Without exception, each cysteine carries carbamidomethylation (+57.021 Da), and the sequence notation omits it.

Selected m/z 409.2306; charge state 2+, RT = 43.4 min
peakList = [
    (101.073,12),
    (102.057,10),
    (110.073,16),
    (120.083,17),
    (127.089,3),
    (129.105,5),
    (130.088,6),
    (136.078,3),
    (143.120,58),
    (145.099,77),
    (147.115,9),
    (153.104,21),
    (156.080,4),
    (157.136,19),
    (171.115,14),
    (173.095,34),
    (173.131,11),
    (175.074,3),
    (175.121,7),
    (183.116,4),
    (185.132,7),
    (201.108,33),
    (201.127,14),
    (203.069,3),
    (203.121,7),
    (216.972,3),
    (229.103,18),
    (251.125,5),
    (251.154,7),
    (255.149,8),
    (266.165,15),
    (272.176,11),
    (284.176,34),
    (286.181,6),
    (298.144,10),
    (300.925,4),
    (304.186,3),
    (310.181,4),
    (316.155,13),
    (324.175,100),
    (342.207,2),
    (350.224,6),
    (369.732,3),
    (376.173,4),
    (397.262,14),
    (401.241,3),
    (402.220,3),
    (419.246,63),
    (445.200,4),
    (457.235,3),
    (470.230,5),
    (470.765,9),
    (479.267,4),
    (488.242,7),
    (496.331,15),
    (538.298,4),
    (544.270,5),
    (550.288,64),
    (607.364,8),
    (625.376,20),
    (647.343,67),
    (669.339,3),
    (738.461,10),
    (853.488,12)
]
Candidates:
* AVPMFPR: 99%
Mods: none
Formula: C38H60N10O8S
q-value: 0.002
Source protein: Methionine--tRNA ligase (metS, A0A1D2KGM5)
Residues: 518-524
Measured neutral mass: 816.447 Da
Stretches of unproven order: A1-V2
Fragment matches: 120.08 immonium F, 143.12 a2, 153.10 b2-H2O, 171.12 b2, 175.12 y1, 201.11 internal-PM-CO, 229.10 internal-PM, 255.15 y2-NH3, 272.18 y2, 324.18 y5²⁺, 376.17 internal-PMF, 402.22 y3-NH3, 419.25 y3, 550.29 y4, 647.34 y5
Probably mixed in: TALSDIEVIHK (3+, m/z 409.24): 147.12 y1, 173.10 b2, 284.18 y2, 286.18 b3, 397.26 y3, 488.24 b5, 496.33 y4, 625.38 y5, 738.46 y6, 853.49 y7

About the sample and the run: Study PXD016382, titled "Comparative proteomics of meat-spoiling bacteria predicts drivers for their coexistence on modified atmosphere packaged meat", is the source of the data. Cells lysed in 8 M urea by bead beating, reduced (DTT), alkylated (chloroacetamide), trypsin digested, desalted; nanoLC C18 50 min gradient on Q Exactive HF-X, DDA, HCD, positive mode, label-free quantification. Conditions of this sample: material: bacterial cells; medium: meat simulation medium; time: exponential growth phase. Peptides were produced with trypsin as the protease. The mass spectrometer used was Q Exactive HF-X, with HCD as the fragmentation method.